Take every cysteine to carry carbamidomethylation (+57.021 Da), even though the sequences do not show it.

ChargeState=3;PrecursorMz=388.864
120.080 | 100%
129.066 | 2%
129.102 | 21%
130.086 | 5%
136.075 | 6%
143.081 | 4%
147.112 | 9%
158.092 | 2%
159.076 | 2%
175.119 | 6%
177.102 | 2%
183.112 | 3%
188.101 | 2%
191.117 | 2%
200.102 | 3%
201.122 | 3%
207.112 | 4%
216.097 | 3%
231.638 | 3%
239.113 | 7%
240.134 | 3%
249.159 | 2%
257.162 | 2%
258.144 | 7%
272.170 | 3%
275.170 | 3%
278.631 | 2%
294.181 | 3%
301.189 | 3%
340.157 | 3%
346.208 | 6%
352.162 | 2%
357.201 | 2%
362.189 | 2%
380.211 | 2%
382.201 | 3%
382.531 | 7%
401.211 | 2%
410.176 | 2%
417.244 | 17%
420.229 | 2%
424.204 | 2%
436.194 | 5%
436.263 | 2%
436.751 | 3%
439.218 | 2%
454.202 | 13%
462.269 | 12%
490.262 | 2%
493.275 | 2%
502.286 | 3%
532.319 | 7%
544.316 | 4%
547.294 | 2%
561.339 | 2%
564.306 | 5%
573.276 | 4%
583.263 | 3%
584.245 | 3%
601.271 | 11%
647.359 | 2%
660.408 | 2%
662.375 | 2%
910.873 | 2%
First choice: HTTNFFAAQK, 99%
Mods: none | Molecular formula: C53H77N15O15 | Calculated mass: 1163.5724 Da | Bond coverage: 8 of 9 | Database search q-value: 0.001 | Protein: NR LBD domain-containing protein (CELE_Y39E4B.10, A0A679L8N0) | Residues: 162-171 | Residues whose order the peaks leave open: H1-T2
What each peak is:
147.112: y1
275.170: y2
346.208: y3
417.244: y4
564.306: y5
239.113: b2
340.157: b3
454.202: b4
601.271: b5
129.102: y1-H2O
130.086: y1-NH3
257.162: y2-H2O
258.144: y2-NH3
547.294: y5-NH3
436.194: b4-H2O
583.263: b5-H2O
584.245: b5-NH3
573.276: a5
143.081: AA internal
188.101: TN-CO internal
200.102: AQ internal
216.097: TN internal
120.080: F immonium

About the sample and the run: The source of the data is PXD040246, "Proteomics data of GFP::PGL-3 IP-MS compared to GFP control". The sample originates from Caenorhabditis elegans. Sample details: material: embryos; treatment: heat stress (26 °C); extract: GFP-Trap immunoprecipitation. The proteins had been digested by trypsin. The peptide ions were fragmented by HCD; the mass spectrometer was Orbitrap Exploris 480.